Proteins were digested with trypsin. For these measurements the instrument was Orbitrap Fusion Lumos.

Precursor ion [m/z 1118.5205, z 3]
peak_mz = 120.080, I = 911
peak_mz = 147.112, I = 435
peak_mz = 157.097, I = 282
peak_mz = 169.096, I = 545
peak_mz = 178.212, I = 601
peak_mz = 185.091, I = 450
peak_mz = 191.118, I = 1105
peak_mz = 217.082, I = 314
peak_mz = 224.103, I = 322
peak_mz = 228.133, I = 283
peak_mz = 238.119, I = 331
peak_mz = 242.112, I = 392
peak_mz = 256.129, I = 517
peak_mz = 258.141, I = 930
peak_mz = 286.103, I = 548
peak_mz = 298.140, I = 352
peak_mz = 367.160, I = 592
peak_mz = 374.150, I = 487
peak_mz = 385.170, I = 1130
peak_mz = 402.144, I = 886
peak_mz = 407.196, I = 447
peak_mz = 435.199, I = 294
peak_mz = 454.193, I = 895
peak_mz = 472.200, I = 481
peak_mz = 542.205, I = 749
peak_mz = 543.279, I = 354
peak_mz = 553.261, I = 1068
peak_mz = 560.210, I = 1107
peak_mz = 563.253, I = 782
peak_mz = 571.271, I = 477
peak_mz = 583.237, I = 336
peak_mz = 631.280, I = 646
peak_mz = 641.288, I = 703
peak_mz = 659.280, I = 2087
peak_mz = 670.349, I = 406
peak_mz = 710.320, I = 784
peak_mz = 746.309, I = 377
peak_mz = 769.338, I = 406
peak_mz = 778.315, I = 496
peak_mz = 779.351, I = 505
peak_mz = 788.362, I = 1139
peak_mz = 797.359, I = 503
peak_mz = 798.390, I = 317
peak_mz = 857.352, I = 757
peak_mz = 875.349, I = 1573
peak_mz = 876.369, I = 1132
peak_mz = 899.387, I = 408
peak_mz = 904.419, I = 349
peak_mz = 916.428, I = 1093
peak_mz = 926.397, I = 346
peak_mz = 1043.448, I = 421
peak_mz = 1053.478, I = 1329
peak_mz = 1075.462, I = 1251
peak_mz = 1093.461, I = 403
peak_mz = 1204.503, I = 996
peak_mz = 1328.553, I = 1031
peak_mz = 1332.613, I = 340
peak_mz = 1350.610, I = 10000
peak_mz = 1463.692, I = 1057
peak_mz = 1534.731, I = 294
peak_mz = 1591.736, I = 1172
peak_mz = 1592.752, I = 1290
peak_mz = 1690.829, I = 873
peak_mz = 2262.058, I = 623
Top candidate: AFPSGC(cam)SAVSEPASESVVGALPAEHQFSFMEK
Est. probability: 0.90
Chemical formula: C147H221N37O49S2 | Monoisotopic mass: 3352.5380 Da | Cleavages seen: 13 of 31 | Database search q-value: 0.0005 | Observed mass: 3352.540 Da
Fragment assignments:
  120.080 Imm-F
  147.112 y1
  157.097 internal VG
  169.096 internal PA
  185.091 internal PS
  191.118 a2
  217.082 internal SE
  224.103 internal PSG-H2O
  228.133 internal VGA
  238.119 internal PAS-H2O
  242.112 internal PSG
  256.129 internal PAS
  258.141 y2-H2O
  298.140 internal EPA
  385.170 internal SEPA
  402.144 internal PSGC(cam)
  407.196 y3
  435.199 internal PAEH
  472.200 internal PASES
  560.210 internal PSGC(cam)SA
  563.253 internal PAEHQ
  571.271 internal PASESV
  641.288 y5
  710.320 internal PAEHQF
  778.315 b8
  788.362 y6
  899.387 y7-NH3
  916.428 y7
  1053.478 y8
  1075.462 b11-H2O
  1093.461 b11
  1332.613 y11-H2O
  1350.610 y11
  1463.692 y12
  1534.731 y13
  1591.736 y14
  1592.752 y14 isotope
  1690.829 y15